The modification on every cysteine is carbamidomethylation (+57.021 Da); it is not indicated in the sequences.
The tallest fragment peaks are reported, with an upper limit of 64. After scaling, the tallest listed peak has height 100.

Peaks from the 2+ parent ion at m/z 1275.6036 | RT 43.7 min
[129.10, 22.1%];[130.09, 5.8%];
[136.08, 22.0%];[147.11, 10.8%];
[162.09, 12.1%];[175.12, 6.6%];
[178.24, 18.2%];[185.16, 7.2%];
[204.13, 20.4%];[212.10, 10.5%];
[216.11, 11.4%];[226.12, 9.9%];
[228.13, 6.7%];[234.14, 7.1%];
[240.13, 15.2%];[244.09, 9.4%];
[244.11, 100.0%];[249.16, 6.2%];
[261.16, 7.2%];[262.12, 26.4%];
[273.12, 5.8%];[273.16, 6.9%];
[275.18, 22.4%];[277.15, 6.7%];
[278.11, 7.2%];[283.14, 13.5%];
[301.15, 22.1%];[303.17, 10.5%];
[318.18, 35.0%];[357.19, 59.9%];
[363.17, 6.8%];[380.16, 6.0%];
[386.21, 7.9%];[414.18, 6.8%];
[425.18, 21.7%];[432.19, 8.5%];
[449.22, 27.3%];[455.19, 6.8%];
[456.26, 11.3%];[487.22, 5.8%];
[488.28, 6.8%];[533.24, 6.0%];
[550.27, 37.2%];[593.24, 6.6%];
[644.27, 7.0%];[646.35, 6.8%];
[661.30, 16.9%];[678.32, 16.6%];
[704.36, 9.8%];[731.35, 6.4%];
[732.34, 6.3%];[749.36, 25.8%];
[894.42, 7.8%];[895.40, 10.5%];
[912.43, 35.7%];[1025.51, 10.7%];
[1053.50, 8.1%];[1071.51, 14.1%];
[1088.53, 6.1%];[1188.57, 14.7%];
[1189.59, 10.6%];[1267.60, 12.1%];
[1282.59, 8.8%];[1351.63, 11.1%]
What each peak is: y1-H2O = 129.10; y1-NH3 = 130.09; immonium Y = 136.08; y1 = 147.11; y2 = 204.13; a2 = 216.11; internal-VQ = 228.13; internal-QD = 244.09; b2 = 244.11; internal-YI-CO = 249.16; internal-YI = 277.15; y3-NH3 = 301.15; y3 = 318.18; b3 = 357.19; internal-YAQ = 363.17; internal-KEQ = 386.21; y4-NH3 = 432.19; y4 = 449.22; internal-QYY = 455.19; b4 = 456.26; internal-QDDK = 487.22; y5-NH3 = 533.24; y5 = 550.27; y6-NH3 = 661.30; y6 = 678.32; y7-H2O = 731.35; y7-NH3 = 732.34; y7 = 749.36; y8-H2O = 894.42; y8-NH3 = 895.40; y8 = 912.43; y9 = 1025.51; b9-H2O = 1053.50; b9 = 1071.51; y10 = 1188.57; y11 = 1351.63
Peptide: GWLVQDDKEQYYIYAQTMNGK
Confidence: 0.99
PTMs: none
Explained intensity: 68%
Bonds covered: 15 of 20
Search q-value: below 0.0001
Measured neutral mass: 2549.193 Da
Order not shown by the fragments: G1-W2, Q5-E9

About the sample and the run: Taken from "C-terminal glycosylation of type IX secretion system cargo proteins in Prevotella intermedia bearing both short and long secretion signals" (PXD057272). Taxon: Prevotella intermedia ATCC 25611 = DSM 20706. Experimental condition: strain: ATCC 25611; medium: brain-heart infusion and tryptic soy broth with hemin, vitamin K and cysteine; time: 24 h growth. Protease: trypsin. Instrument: Orbitrap Fusion Lumos.